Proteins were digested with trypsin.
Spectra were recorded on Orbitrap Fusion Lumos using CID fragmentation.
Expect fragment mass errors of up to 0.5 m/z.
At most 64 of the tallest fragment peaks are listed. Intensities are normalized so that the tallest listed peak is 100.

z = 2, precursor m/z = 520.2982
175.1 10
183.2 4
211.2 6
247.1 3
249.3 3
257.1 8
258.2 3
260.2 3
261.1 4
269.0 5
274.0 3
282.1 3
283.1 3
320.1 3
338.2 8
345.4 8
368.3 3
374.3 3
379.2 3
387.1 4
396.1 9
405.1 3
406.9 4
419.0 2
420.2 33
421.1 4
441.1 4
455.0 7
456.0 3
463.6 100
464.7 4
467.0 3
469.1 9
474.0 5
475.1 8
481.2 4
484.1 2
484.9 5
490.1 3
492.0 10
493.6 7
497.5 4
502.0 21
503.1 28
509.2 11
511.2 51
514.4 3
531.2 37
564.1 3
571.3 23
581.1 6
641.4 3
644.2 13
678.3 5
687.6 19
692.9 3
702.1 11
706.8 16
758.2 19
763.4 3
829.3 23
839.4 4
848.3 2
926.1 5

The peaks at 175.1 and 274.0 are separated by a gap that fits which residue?
Spacing 98.9 -> valine (V), residue mass 99.1.

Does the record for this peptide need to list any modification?
No, there is none to report.

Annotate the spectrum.
y1 = 175.1, y2 = 274.0, b3 = 282.1, b4 = 396.1, y9(2+) = 463.6, a5 = 481.2, b5 = 509.2, prec-H2O(2+) = 511.2, y5 = 531.2, y6 = 644.2, b7-NH3 = 678.3, y8 = 829.3, b9-NH3 = 848.3

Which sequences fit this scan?
LPANLGEAVR (confidence 0.99)